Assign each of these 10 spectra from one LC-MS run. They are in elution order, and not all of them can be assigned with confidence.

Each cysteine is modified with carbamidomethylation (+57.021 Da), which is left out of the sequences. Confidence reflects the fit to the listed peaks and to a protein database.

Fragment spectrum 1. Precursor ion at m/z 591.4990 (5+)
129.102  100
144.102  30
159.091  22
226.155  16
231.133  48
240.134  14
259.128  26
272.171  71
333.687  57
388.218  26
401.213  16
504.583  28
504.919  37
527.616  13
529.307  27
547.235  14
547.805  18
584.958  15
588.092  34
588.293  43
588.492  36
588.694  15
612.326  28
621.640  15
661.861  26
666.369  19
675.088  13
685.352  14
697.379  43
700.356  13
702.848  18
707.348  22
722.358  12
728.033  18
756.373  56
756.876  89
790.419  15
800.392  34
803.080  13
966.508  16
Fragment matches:
  272.171 y_2
  401.213 y_3
  529.307 y_4
  666.369 y_5
  333.687 y_5++
  966.508 y_8
  547.805 y_9++
  612.326 y_10++
  661.861 y_11++
  697.379 y_12++
  790.419 y_13++
  728.033 y_18+++
  803.080 y_20+++
  547.235 b_5
  240.134 b_2-H2O
  588.092 parent-NH3^5
  159.091 immonium W
  588.293 parent-NH3^5 isotope
  588.492 parent-NH3^5 2nd isotope
  588.694 parent-NH3^5 3rd isotope
Candidate sequences: {"KEDSSPKEETDKWAVEKGKDHKEPR": "high, 99%"}
Monoisotopic mass: 2952.4577 Da; Precursor mass error: +0.3 ppm; Protein match: Adipocyte enhancer-binding protein 1 (AEBP1, Q8IUX7); Protein positions: 344-368; Order not fixed by the main ion series: K1-S5, P6-K7, E8-K12, G18-D20, P24-R25

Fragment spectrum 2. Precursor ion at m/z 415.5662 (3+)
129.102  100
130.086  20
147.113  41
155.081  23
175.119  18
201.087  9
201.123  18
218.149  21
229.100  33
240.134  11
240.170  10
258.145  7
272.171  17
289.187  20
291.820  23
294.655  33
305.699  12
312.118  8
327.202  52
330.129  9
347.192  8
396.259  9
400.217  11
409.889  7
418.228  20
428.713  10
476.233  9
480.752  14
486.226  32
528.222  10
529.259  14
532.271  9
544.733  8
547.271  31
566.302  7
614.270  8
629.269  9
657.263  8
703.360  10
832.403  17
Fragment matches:
  147.113 y_1
  218.149 y_2
  289.187 y_3
  418.228 y_4
  547.271 y_5
  703.360 y_7
  832.403 y_8
  480.752 y_9++
  129.102 y_1-H2O
  130.086 y_1-NH3
  201.123 y_2-NH3
  400.217 y_4-H2O
  529.259 y_5-H2O
  396.259 b_3-NH3
  409.889 parent-NH3+++
  312.118 int EEA-H2O
  330.129 int EEA
Candidate sequences: {"(+43.01)-KIKEGVEEAAK": "high, 99%"}
Monoisotopic mass: 1243.6772 Da; Precursor mass error: -0.4 ppm; Protein match: Mitochondrial import inner membrane translocase subunit TIM44 (TIMM44, O43615); Protein positions: 144-154; Order not fixed by the main ion series: K1-I2, G5-V6

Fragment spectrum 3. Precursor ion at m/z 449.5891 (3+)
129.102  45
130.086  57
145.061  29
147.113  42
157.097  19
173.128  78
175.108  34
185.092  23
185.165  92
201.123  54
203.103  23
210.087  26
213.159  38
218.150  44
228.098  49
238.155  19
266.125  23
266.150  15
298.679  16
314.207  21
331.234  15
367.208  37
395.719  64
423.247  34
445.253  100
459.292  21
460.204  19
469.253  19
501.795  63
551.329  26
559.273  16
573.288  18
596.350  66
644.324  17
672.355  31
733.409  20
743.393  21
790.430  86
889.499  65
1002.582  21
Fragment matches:
  147.113 y_1
  218.150 y_2
  331.234 y_3
  459.292 y_4
  596.350 y_5
  298.679 y_5++
  733.409 y_6
  367.208 y_6++
  790.430 y_7
  395.719 y_7++
  889.499 y_8
  445.253 y_8++
  1002.582 y_9
  501.795 y_9++
  551.329 y_10++
  145.061 b_1
  129.102 y_1-H2O
  130.086 y_1-NH3
  201.123 y_2-NH3
  314.207 y_3-NH3
  228.098 b_2-H2O
  157.097 int VG
  185.165 int VI-CO
  213.159 int VI
  266.125 int HQ
  460.204 int GHHQ
Candidate sequences: {"(+43.01)-TTVIVGHHQLAK": "high, 99%"}
Monoisotopic mass: 1345.7466 Da; Precursor mass error: -0.9 ppm; Protein match: Steroid 17-alpha-hydroxylase/17,20 lyase (CYP17A1, P05093); Protein positions: 72-83; Order not fixed by the main ion series: none

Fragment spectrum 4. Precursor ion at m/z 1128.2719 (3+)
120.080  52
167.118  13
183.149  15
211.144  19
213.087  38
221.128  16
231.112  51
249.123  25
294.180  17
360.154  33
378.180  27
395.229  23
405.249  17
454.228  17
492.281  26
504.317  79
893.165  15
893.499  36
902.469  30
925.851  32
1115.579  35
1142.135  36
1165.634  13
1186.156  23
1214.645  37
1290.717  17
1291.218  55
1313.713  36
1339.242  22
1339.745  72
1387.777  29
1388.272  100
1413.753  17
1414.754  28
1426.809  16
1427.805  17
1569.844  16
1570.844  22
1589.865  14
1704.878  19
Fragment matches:
  294.180 y_2
  504.317 y_4
  1165.634 y_10
  1413.753 y_12
  1569.844 y_14
  1142.135 y_21++
  1290.717 y_24++
  1339.242 y_25++
  1387.777 y_26++
  249.123 b_2
  231.112 b_2-H2O
  378.180 b_3-H2O
  221.128 a_2
  360.154 int FPD
  395.229 int PPLS
  405.249 int PPPL
  492.281 int PPPLS
  120.080 immonium F
  1291.218 y_24++ isotope
  1339.745 y_25++ isotope
  1388.272 y_26++ isotope
  1414.754 y_12 isotope
  1570.844 y_14 isotope
Candidate sequences: {"FTFPDPPPLSPPVLGLHGVTFGYQGQKPLFK picked at isotope +1": "fairly high, 90%"}
Monoisotopic mass: 3380.7962 Da; Protein match: ATP-binding cassette sub-family F member 1 (ABCF1, Q8NE71); Protein positions: 612-642; Order not fixed by the main ion series: F1-T2, F3-D5, P8-S10, P11-H17, G18-V19, T20-F21, G22-K27, P28-L29, F30-K31

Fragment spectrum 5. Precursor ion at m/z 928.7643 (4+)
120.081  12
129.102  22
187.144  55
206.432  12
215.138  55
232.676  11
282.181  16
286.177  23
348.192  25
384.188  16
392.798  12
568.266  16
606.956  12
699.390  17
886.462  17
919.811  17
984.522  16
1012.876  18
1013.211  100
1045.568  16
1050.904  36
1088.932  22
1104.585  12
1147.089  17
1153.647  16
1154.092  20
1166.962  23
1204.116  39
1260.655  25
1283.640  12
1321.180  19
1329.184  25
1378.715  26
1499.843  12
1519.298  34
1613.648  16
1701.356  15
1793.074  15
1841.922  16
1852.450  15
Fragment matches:
  1147.089 y_20++
  1204.116 y_21++
  1260.655 y_22++
  1329.184 y_23++
  886.462 y_23+++
  1378.715 y_24++
  1519.298 y_27++
  1013.211 y_27+++
  1050.904 y_28+++
  215.138 b_2
  286.177 b_3
  187.144 a_2
  282.181 int LPA
  348.192 int LAY
Candidate sequences: {"TLAYLLPAIVHINHQ(+0.98)PYLERGDGPICLVLAPTR": "medium, 70%", "TLAYLLPAIVHIN(+0.98)HQPYLERGDGPICLVLAPTR": "very low, 20%"}
Same sequence; the site is what is uncertain.
Protein match: Probable ATP-dependent RNA helicase DDX17 (DDX17, Q92841); Protein positions: 222-254

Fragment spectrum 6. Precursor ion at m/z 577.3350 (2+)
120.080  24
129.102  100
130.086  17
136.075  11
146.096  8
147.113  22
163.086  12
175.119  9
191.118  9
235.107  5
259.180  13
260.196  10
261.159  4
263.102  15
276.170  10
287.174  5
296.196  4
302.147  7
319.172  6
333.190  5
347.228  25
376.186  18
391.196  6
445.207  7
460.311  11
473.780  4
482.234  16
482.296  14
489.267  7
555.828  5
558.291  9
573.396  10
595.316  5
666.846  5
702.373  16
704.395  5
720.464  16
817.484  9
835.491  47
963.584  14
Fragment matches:
  147.113 y_1
  260.196 y_2
  347.228 y_3
  460.311 y_4
  573.396 y_5
  720.464 y_6
  835.491 y_7
  963.584 y_8
  482.296 y_8++
  319.172 b_2
  129.102 y_1-H2O
  130.086 y_1-NH3
  817.484 y_7-H2O
  473.780 y_8-NH3++
  302.147 b_2-NH3
  163.086 a_1
  235.107 int DF-CO
  261.159 int FL
  263.102 int DF
  376.186 int DFL
  391.196 int KDF
  489.267 int DFLL
  120.080 immonium F
Candidate sequences: {"(+43.01)-FKDFLLSLK": "high, 99%"}
Monoisotopic mass: 1152.6543 Da; Precursor mass error: +1.0 ppm; Protein match: Kinectin (KTN1, Q86UP2); Protein positions: 284-292; Order not fixed by the main ion series: none

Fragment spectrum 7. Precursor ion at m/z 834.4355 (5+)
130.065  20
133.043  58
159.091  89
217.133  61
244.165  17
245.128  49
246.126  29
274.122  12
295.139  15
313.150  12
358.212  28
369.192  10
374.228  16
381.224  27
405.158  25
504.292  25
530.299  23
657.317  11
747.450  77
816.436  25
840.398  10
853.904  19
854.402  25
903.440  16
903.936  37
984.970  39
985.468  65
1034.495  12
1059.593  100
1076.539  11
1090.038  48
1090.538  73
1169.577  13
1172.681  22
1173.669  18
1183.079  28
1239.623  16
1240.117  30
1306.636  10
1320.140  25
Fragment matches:
  244.165 y_2
  381.224 y_3
  747.450 y_7
  374.228 y_7++
  1059.593 y_10
  530.299 y_10++
  1172.681 y_11
  274.122 b_2
  853.904 b_14++
  903.440 b_15++
  984.970 b_16++
  1090.038 b_18++
  1183.079 b_19++
  1239.623 b_20++
  133.043 a_1
  246.126 a_2
  217.133 int PF-CO
  245.128 int PF
  295.139 int PSQ-H2O
  313.150 int PSQ
  358.212 int PFI
  405.158 int CPF
  504.292 int PGLVH
  159.091 immonium W
  854.402 b_14++ isotope
  903.936 b_15++ isotope
  985.468 b_16++ isotope
  1090.538 b_18++ isotope
  1240.117 b_20++ isotope
Candidate sequences: {"CLQQALHTFQNDIHVYPIWLCPFILPSQPGLVHPK picked at isotope +1": "fairly high, 85%", "anything else": "very low, 15%"}
Monoisotopic mass: 4166.1387 Da; Protein match: Delta(24)-sterol reductase (DHCR24, Q15392); Protein positions: 393-427; Order not fixed by the main ion series: C1-L2, Q3-H14, P17-I18, C21-I24, P26-Q28, P29-V32, P34-K35

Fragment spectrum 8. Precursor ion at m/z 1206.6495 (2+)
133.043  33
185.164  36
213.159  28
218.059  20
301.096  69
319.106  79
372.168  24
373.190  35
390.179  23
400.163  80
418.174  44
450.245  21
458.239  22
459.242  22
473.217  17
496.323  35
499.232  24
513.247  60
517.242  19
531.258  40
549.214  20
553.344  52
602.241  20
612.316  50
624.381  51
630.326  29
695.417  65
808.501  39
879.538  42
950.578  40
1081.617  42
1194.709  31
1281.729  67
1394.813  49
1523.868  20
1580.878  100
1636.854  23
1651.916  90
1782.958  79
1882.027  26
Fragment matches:
  496.323 y_4
  553.344 y_5
  624.381 y_6
  695.417 y_7
  808.501 y_8
  879.538 y_9
  950.578 y_10
  1081.617 y_11
  1194.709 y_12
  1281.729 y_13
  1394.813 y_14
  1523.868 y_15
  1580.878 y_16
  1651.916 y_17
  1782.958 y_18
  1882.027 y_19
  213.159 b_2
  373.190 b_3
  531.258 b_5
  630.326 b_6
  513.247 b_5-H2O
  612.316 b_6-H2O
  185.164 a_2
  218.059 int CG
  301.096 int CGT-H2O
  319.106 int CGT
  418.174 int VCGT
  133.043 immonium C(cam)
Candidate sequences: {"IVCGTVMAGELSLMAALAAGHLVK": "high, 99%"}
Monoisotopic mass: 2411.2739 Da; Precursor mass error: +4.4 ppm; Protein match: 3-hydroxy-3-methylglutaryl-coenzyme A reductase (HMGCR, P04035); Protein positions: 841-864; Order not fixed by the main ion series: I1-V2, G4-T5, H21-K24

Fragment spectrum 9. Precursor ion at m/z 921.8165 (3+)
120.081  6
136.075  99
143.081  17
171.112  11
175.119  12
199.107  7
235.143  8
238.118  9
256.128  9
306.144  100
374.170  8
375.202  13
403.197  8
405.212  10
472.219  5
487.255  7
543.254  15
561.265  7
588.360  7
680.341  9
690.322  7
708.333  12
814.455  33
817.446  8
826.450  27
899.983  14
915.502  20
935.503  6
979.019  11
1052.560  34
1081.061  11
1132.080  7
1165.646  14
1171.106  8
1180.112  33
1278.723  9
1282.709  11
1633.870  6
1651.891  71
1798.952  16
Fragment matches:
  175.119 y_1
  588.360 y_4
  814.455 y_6
  915.502 y_7
  1052.560 y_8
  1165.646 y_9
  1278.723 y_10
  1651.891 y_13
  826.450 y_13++
  1798.952 y_14
  899.983 y_14++
  935.503 y_15++
  979.019 y_16++
  1081.061 y_18++
  1180.112 y_20++
  143.081 b_1
  306.144 b_2
  405.212 b_3
  1633.870 y_13-H2O
  817.446 y_13-H2O++
  1171.106 y_20-H2O++
  171.112 int PT-CO
  199.107 int PT
  238.118 int PTG-H2O
  256.128 int PTG
  374.170 int PFE
  403.197 int PTGF
  487.255 int PFEL
  561.265 int PTGFSA
  120.081 immonium F
  136.075 immonium Y
Candidate sequences: {"(+43.01)-VYVPTGFSAFPFELLHTPEKWVR": "high, 99%"}
Monoisotopic mass: 2762.4221 Da; Precursor mass error: +2.0 ppm; Protein match: Epoxide hydrolase 1 (EPHX1, P07099); Protein positions: 392-414; Order not fixed by the main ion series: P4-T5, G6-F7, P11-E13, P18-E19, K20-V22

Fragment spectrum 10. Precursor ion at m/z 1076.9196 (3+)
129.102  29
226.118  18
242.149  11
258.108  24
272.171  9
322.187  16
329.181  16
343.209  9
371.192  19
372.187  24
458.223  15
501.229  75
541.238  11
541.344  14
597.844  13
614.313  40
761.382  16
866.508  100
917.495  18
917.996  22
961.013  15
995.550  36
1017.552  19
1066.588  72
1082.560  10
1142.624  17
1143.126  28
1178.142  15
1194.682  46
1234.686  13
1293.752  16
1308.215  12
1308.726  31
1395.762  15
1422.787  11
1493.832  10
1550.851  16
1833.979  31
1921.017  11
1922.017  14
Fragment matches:
  272.171 y_2
  343.209 y_3
  541.344 y_5
  866.508 y_8
  995.550 y_9
  1066.588 y_10
  1194.682 y_11
  597.844 y_11++
  1293.752 y_12
  1422.787 y_13
  1493.832 y_14
  1550.851 y_15
  1833.979 y_17
  917.495 y_17++
  1921.017 y_18
  961.013 y_18++
  1017.552 y_19++
  1142.624 y_21++
  1178.142 y_22++
  1234.686 y_23++
  1308.215 y_24++
  372.187 b_3
  501.229 b_4
  614.313 b_5
  761.382 b_6
  1082.560 b_9
  1308.726 b_11
  1395.762 b_12
  226.118 b_2-H2O
  242.149 int LQ
  258.108 int QE
  322.187 int LAH
  329.181 int KAE
  371.192 int LQE
  541.238 int PWGAE
  917.996 y_17++ isotope
  1143.126 y_21++ isotope
  1922.017 y_18 isotope
Candidate sequences: {"(+43.01)-SLQELFLAHILSPWGAEVKAEPVEVVAPR": "high, 99%"}
Monoisotopic mass: 3227.7343 Da; Precursor mass error: +0.8 ppm; Protein match: Poly [ADP-ribose] polymerase 1 (PARP1, P09874); Protein positions: 468-496; Order not fixed by the main ion series: S1-Q3, P13-W14, P22-E24, P28-R29

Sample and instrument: Taxonomy: Homo sapiens. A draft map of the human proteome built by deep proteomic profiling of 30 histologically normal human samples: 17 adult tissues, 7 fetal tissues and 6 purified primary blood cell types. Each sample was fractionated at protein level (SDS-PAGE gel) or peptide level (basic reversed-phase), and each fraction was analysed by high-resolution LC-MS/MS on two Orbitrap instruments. Proteins were proteolysed with trypsin. Fragmentation was carried out by HCD.